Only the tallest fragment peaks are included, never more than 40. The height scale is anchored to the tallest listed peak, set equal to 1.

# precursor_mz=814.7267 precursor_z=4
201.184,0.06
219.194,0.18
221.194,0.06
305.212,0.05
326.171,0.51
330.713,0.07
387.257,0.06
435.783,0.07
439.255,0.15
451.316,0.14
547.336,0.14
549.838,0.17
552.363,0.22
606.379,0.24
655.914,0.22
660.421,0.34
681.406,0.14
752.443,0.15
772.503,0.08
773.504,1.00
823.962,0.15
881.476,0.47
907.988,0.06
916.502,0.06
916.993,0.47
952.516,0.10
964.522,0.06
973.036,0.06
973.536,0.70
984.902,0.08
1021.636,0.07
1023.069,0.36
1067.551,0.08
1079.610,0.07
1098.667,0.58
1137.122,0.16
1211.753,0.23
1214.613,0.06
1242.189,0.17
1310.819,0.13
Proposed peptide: [+304.2054]-EILLPIDIVIADK[+304.2054]FDAEAETK[+304.2054]
Confidence: 0.99
PTMs: an iTRAQ 8-plex tag on the N-terminus, an iTRAQ 8-plex tag on K13 and an iTRAQ 8-plex tag on K21; Calculated monoisotopic mass: 3254.8782 Da; Precursor mass error: -0.1 ppm; Explained intensity: 77%; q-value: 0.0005; Neutral mass: 3254.878 Da; Residues the ladder does not order: E1-I2, P5-I6, A11-D12, A16-E17
Matched peaks: 305.21 [whole tag]; 326.17 [PID internal]; 439.26 [LPID internal]; 451.32 [y(1)]; 547.34 [b(2)]; 552.36 [y(2)]; 660.42 [b(3)]; 681.41 [y(3)]; 752.44 [y(4)]; 773.50 [b(4)]; 823.96 [y(9) 2+]; 907.99 [y(11)-H2O 2+]; 916.99 [y(11) 2+]; 952.52 [y(6)]; 964.52 [y(12)-H2O 2+]; 973.54 [y(12) 2+]; 1021.64 [b(13) 2+]; 1023.07 [y(13) 2+]; 1067.55 [y(7)]; 1079.61 [y(14) 2+]; 1098.67 [b(7)]; 1137.12 [y(15) 2+]; 1211.75 [b(8)]; 1214.61 [y(8)]; 1242.19 [y(17) 2+]; 1310.82 [b(9)]

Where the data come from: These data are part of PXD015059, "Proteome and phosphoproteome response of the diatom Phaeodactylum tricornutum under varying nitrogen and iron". The sample was taken from Phaeodactylum tricornutum. Enzymatic digestion was performed using trypsin. Measurements were performed with LTQ Orbitrap Velos as the instrument.